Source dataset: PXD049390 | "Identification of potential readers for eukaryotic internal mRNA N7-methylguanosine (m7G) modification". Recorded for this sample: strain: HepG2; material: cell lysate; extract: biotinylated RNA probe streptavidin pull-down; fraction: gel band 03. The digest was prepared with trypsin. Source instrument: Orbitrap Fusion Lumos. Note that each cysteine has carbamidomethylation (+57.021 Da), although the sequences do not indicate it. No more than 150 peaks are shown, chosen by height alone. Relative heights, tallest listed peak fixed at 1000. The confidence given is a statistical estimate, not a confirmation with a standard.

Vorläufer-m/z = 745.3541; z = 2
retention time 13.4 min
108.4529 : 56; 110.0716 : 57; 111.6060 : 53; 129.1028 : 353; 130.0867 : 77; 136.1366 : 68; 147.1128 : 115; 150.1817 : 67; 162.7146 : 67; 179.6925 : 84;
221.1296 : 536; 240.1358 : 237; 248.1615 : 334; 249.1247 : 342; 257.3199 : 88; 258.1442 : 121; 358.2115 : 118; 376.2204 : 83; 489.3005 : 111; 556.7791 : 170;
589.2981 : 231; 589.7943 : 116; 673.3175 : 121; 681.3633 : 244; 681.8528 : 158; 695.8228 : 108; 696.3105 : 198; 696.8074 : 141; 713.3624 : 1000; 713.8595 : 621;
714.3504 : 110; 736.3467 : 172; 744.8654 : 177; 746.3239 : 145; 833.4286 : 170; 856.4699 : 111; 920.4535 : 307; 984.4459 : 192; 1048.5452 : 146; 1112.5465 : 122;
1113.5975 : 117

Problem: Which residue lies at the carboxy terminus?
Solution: The residue is lysine (K).

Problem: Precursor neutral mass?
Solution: 1488.694 Da, from (m/z − 1.00728) × 2.

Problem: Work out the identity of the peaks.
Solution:
- 147.1128: y1
- 248.1615: y2
- 376.2204: y3
- 489.3005: y4
- 984.4459: y8
- 1112.5465: y9
- 556.7791: y9(2+)
- 249.1247: b2
- 129.1028: y1-18
- 130.0867: y1-17
- 358.2115: y3-18
- 920.4535: y8-64
- 1048.5452: y9-64
- 221.1296: a2
- 713.3624: prec-64(2+)
- 736.3467: prec-18(2+)
- 713.8595: prec-64(2+) isotope

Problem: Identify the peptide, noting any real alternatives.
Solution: TFEKSM[Oxidation]M[Oxidation]NLQTK
Certainty: 0.99
Lower-ranked matches: none